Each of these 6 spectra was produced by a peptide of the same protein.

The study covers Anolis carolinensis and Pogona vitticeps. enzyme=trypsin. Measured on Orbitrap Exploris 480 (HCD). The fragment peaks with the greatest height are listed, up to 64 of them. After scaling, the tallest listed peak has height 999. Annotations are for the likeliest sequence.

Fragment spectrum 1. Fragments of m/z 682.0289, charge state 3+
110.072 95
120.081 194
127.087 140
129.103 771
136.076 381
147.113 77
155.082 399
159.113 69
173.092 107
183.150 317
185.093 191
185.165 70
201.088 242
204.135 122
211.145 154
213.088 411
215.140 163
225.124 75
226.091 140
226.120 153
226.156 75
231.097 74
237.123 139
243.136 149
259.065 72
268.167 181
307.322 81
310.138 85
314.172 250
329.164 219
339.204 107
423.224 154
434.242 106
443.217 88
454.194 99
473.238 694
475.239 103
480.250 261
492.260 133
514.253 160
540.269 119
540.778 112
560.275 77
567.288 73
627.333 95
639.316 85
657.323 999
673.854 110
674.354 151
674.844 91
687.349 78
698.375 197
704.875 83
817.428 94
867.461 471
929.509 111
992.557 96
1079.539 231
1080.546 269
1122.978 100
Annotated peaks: 147.11: y(1) | 204.14: y(2) | 473.24: y(5) | 237.12: y(5)(2+) | 560.28: y(6) | 657.32: y(7) | 329.16: y(7)(2+) | 867.46: y(9) | 1079.54: y(11) | 540.27: y(11)(2+) | 673.85: y(14)(2+) | 201.09: b(2) | 314.17: b(3) | 443.22: b(4) | 514.25: b(5) | 627.33: b(6) | 698.38: b(7) | 129.10: y(1)-H2O | 639.32: y(7)-H2O | 173.09: a(2) | 127.09: int PG-CO | 155.08: int PG | 183.15: int LP-CO | 185.09: int PS | 211.15: int LP | 213.09: int PD | 215.14: int EL-CO | 225.12: int EL-H2O | 226.12: int APG | 243.14: int EL | 268.17: int PGL | 339.20: int LAPG | 423.22: int LPDP | 454.19: int PSPGD | 480.25: int PGLPD | 674.35: y(14)(2+)+i | 1080.55: y(11)+i
Candidate sequences:
  AELEALAPGLPDPLPSPGDGK	0.99

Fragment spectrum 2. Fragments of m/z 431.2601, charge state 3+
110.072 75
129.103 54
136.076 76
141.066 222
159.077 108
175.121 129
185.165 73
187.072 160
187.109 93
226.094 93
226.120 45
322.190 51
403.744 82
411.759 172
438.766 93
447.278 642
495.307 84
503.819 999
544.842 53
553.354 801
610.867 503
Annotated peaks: 175.12: y(1) | 411.76: y(6)(2+) | 447.28: y(7)(2+) | 503.82: y(8)(2+) | 553.35: y(9)(2+) | 610.87: y(10)(2+) | 187.07: b(2) | 438.77: y(7)-NH3(2+) | 495.31: y(8)-NH3(2+) | 544.84: y(9)-NH3(2+) | 159.08: a(2) | 322.19: int LAH | 110.07: immonium H
Candidate sequences:
  ADVLAHLRQLR	0.99

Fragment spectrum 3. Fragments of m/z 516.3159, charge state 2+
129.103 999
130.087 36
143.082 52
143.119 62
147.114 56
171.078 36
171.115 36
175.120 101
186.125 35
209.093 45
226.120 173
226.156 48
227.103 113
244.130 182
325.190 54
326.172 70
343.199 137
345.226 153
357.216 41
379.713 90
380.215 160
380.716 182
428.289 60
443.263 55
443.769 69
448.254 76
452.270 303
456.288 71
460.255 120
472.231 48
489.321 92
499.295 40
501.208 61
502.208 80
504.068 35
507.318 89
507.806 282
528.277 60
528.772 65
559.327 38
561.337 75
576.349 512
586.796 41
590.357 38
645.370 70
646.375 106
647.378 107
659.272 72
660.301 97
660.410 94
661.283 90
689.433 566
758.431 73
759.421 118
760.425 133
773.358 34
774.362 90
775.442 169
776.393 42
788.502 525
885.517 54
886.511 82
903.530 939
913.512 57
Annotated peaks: 147.11: y(1) | 489.32: y(4) | 576.35: y(5) | 689.43: y(6) | 788.50: y(7) | 903.53: y(8) | 452.27: y(8)(2+) | 244.13: b(2) | 343.20: b(3) | 456.29: b(4) | 885.52: b(8) | 443.26: b(8)(2+) | 129.10: y(1)-H2O | 130.09: y(1)-NH3 | 559.33: y(5)-NH3 | 886.51: y(8)-NH3 | 226.12: b(2)-H2O | 227.10: b(2)-NH3 | 325.19: b(3)-H2O | 326.17: b(3)-NH3 | 428.29: a(4) | 507.81: parent-NH3(2+)
Candidate sequences:
  KDVLSSVRK	0.99

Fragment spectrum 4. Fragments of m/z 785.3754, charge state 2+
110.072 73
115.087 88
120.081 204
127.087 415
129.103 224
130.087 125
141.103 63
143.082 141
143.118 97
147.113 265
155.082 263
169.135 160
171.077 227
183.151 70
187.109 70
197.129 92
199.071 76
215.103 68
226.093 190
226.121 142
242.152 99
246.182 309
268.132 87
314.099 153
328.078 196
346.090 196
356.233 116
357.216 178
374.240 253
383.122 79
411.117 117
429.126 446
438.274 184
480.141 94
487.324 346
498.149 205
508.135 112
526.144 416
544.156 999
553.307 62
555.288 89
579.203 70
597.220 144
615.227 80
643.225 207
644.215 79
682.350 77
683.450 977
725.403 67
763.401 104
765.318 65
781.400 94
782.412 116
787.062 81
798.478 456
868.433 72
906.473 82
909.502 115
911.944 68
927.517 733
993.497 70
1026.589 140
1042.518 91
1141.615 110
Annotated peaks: 147.11: y(1) | 246.18: y(2) | 374.24: y(3) | 487.32: y(4) | 683.45: y(6) | 798.48: y(7) | 927.52: y(8) | 1026.59: y(9) | 1141.62: y(10) | 199.07: b(2) | 314.10: b(3) | 429.13: b(4) | 544.16: b(5) | 643.23: b(6) | 129.10: y(1)-H2O | 130.09: y(1)-NH3 | 356.23: y(3)-H2O | 357.22: y(3)-NH3 | 909.50: y(8)-H2O | 411.12: b(4)-H2O | 526.14: b(5)-H2O | 171.08: a(2) | 615.23: a(6) | 169.14: int PV-CO | 187.11: int DV-CO | 197.13: int PV | 215.10: int DV | 242.15: int LQ | 346.09: int DDD | 438.27: int PVLQ
Candidate sequences:
  [Gln->pyro-Glu]-QSDDDVEDPVLQVK	0.99

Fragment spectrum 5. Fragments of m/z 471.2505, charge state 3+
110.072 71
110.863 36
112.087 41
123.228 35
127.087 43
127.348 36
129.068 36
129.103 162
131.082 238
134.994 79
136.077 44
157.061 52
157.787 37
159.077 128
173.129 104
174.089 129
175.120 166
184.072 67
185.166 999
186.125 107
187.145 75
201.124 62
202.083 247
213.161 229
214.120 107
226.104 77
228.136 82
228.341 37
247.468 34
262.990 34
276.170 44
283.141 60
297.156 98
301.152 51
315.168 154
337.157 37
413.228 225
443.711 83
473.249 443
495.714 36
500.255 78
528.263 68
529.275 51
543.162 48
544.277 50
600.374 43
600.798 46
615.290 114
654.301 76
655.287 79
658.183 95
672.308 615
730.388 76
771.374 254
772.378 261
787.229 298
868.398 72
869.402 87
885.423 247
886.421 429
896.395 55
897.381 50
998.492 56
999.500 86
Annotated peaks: 175.12: y(1) | 276.17: y(2) | 413.23: y(3) | 528.26: y(4) | 615.29: y(5) | 672.31: y(6) | 771.37: y(7) | 885.42: y(8) | 998.49: y(9) | 213.16: b(2) | 999.50: b(10) | 654.30: y(6)-H2O | 655.29: y(6)-NH3 | 868.40: y(8)-NH3 | 185.17: a(2) | 173.13: int SL-CO | 174.09: int NS-CO | 184.07: int NS-H2O | 186.13: int VN-CO | 201.12: int SL | 202.08: int NS | 214.12: int VN | 228.14: int LN | 283.14: int VNS-H2O | 297.16: int NSL-H2O | 301.15: int VNS | 315.17: int NSL | 110.07: immonium H | 112.09: immonium R-NH3
Candidate sequences:
  LVNSLNVGSDHTR	0.99

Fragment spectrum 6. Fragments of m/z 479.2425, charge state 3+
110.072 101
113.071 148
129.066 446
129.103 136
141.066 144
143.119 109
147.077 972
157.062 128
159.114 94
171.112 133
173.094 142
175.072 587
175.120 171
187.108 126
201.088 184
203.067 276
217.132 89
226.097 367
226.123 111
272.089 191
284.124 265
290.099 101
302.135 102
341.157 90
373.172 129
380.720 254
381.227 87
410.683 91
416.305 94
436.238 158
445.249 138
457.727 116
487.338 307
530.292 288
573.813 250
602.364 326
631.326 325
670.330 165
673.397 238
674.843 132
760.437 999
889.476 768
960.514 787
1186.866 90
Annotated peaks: 175.12: y(1) | 416.31: y(3) | 487.34: y(4) | 602.36: y(5) | 673.40: y(6) | 760.44: y(7) | 380.72: y(7)(2+) | 889.48: y(8) | 445.25: y(8)(2+) | 960.51: y(9) | 530.29: y(10)(2+) | 573.81: y(11)(2+) | 631.33: y(12)(2+) | 674.84: y(13)(2+) | 175.07: b(2) | 290.10: b(3) | 436.24: y(8)-H2O(2+) | 157.06: b(2)-H2O | 272.09: b(3)-H2O | 147.08: a(2) | 143.12: int VA-CO | 159.11: int SV-CO | 171.11: int VA | 173.09: int AE-CO | 187.11: int SV | 201.09: int AE | 203.07: int SD | 284.12: int DSV-H2O | 302.14: int DSV | 373.17: int DSVA
Candidate sequences:
  SSDSVAESADALKR	0.99

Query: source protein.
Collagen alpha-3(VI) chain isoform X2 (COL6A3, A0A6J0UD58, Pogona vitticeps).